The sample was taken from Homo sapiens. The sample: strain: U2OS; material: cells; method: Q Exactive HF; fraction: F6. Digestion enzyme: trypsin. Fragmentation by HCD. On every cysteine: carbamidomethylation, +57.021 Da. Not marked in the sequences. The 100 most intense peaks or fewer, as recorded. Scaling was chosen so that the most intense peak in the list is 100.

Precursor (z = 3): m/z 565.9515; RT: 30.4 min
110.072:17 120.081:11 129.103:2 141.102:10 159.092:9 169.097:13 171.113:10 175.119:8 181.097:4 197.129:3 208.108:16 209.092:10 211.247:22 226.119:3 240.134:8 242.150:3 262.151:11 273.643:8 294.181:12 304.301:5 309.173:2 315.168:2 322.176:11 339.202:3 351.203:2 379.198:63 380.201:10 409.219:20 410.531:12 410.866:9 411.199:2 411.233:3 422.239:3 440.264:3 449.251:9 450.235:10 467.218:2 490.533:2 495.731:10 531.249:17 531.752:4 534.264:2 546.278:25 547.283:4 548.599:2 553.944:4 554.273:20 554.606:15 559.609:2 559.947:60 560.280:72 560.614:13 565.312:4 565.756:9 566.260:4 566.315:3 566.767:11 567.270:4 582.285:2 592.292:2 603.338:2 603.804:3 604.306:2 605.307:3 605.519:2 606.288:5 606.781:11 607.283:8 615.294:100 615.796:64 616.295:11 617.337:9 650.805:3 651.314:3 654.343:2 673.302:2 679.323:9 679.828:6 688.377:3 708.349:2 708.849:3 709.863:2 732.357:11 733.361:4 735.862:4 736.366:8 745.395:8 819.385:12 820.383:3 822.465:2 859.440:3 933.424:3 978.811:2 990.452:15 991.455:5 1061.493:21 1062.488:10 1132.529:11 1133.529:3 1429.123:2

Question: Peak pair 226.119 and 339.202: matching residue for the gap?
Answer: Gap 113.083: leucine or isoleucine (L/I), residue mass 113.084.

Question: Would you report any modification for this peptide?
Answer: Nope.

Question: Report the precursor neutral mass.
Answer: 1694.833 Da. Working: subtract the proton mass 1.00728 from the m/z, then multiply by 3.

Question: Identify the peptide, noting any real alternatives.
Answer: QPIGAPAAGNSWHFSR - 0.99

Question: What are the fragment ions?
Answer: imm. H = 110.072, imm. F = 120.081, internal-AP-CO = 141.102, imm. W = 159.092, internal-AP = 169.097, internal-IG = 171.113, y1 = 175.119, b2-H2O = 208.108, b2-NH3 = 209.092, b2 = 226.119, internal-APA = 240.134, internal-IGA = 242.150, y2 = 262.151, y4^2 = 273.643, b3-NH3 = 322.176, b3 = 339.202, b4-NH3 = 379.198, b4-NH3 13C = 380.201, y3 = 409.219, internal-PAAGN = 411.199, b5-H2O = 449.251, b5-NH3 = 450.235, y7^2 = 467.218, y8^2 = 495.731, y9^2 = 531.249, y9^2 13C = 531.752, y4 = 546.278, y4 13C = 547.283, parent-H2O^3 = 559.947, parent-H2O^3 13C = 560.280, parent-H2O^3 13C2 = 560.614, y11-H2O^2 = 606.288, y11-NH3^2 = 606.781, y11-NH3^2 13C = 607.283, y11^2 = 615.294, y11^2 13C = 615.796, y11^2 13C2 = 616.295, b7-H2O = 617.337, y13^2 = 679.323, y13^2 13C = 679.828, b8-H2O = 688.377, b14-H2O^2 = 708.849, y5 = 732.357, y5 13C = 733.361, y14^2 = 735.862, b9-H2O = 745.395, y6 = 819.385, y6 13C = 820.383, b10-H2O = 859.440, y7 = 933.424, y8 = 990.452, y8 13C = 991.455, y9 = 1061.493, y9 13C = 1062.488, y10 = 1132.529, y10 13C = 1133.529

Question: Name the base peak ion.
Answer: That peak, m/z 615.294, is y11^2: the last 11 residues (PAAGNSWHFSR), charge 2+.